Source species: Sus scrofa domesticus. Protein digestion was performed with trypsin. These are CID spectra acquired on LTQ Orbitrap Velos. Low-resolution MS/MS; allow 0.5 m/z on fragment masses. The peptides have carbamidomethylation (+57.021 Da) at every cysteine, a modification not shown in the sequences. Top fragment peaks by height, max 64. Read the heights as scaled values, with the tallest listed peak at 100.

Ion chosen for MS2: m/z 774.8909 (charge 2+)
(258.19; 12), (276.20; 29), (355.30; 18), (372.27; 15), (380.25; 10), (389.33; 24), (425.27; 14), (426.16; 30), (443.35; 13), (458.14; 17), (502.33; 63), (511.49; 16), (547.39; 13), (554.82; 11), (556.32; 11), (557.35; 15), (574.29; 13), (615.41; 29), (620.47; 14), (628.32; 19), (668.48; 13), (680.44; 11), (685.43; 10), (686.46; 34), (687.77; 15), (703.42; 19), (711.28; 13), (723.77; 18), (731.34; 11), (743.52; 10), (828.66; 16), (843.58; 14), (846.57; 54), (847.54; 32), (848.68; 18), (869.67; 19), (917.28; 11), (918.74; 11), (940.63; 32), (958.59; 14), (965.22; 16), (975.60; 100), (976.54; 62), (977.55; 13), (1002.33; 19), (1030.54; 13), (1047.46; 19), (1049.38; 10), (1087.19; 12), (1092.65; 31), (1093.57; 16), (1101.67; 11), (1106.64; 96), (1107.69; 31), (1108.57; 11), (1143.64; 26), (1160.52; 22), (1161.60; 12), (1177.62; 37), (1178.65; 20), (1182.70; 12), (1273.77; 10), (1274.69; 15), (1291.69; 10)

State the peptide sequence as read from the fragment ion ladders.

The precursor's neutral mass is 1547.767 Da, given m/z 774.8909 and charge 2+.

From the C-terminus, the y series, with water plus one proton (19.018) as its origin:
y2 276.20: +257.18 = a mass that would fit A + W, or C(+57.02) + P, or E + K/Q, or R + T
y3 389.33: +113.13 = L/I
y4 502.33: +113.00 = L/I
y5 615.41: +113.08 = L/I
y6 686.46: +71.05 = A
y7 846.57: +160.11 = C(+57.02)
y8 975.60: +129.03 = E
y9 1106.64: +131.04 = M
y10 1177.62: +70.98 = A
y11 1291.69: +114.07 = N
From the last y ion to the whole peptide (MH+): 257.08 = a mass that would fit A + W, or C(+57.02) + P, or E + K/Q, or R + T

b ions: N-terminus first, starting mass one proton (1.007):
b? 258.19: +257.18 = a mass that would fit A + W, or C(+57.02) + P, or E + K/Q, or R + T
b? 372.27: +114.08 = N
b? 443.35: +71.08 = A
b? 574.29: +130.94 = M
b? 703.42: +129.13 = E
b? 1047.46: +344.04 = a stretch of undetermined residues
b? 1160.52: +113.06 = L/I
What remains between the final b ion and the whole peptide (MH+, less water)? 370.24 = a stretch of undetermined residues

Partial sequence: [gap 257.18]NAMECALLL[gap 257.18]. Leu and Ile weigh the same, so both are written L.

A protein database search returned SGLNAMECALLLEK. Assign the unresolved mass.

Gap 257.18 -> SGL (257.138)
Gap 257.18 -> EK (257.138)
Whole peptide: calculated 1547.769 Da, measured 1547.767.

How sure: 0.99
Annotated peaks: 975.60 = y8, 1106.64 = y9, 502.33 = y4, 976.54 = y8 13C, 846.57 = y7, 1177.62 = y10, 686.46 = y6, 847.54 = y7 13C, 1107.69 = y9 13C, 426.16 = b5-NH3, 615.41 = y5, 276.20 = y2, 1143.64 = b11-NH3, 389.33 = y3, 1160.52 = b11, 1178.65 = y10 13C, 1047.46 = b10, 703.42 = b7, 372.27 = b4, 557.35 = b6-NH3, 1274.69 = y11-NH3, 425.27 = b5-H2O, 1030.54 = b10-NH3, 443.35 = b5, 574.29 = b6, 668.48 = y6-H2O, 1161.60 = b11 13C, 258.19 = b3, 556.32 = b6-H2O, 1291.69 = y11